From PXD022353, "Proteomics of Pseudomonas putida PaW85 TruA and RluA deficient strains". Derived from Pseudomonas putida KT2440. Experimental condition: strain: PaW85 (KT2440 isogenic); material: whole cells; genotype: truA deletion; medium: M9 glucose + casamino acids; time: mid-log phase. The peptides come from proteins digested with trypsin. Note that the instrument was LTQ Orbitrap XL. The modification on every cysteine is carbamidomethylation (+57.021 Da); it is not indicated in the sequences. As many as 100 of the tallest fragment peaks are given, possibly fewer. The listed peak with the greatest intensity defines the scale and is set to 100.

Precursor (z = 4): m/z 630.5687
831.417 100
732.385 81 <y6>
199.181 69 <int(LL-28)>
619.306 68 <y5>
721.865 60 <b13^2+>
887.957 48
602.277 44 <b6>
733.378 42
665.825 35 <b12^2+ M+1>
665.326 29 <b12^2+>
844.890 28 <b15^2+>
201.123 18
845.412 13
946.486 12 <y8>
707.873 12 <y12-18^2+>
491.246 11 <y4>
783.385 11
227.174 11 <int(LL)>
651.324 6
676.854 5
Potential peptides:
* NKMGGNDKLEELLMDVLQNTEK	90%
PTMs: none
Elemental formula: C105H179N29O38S2
Monoisotopic mass: 2518.2407 Da
Error: +2.0 ppm
Matched intensity: 66%
Bond coverage: 8 of 21
Protein: Type VI secretion protein (PP_3100, Q88I99)
Measured neutral mass: 2518.246 Da
Residues the ladder does not order: N1-N6, D7-L12, N19-K22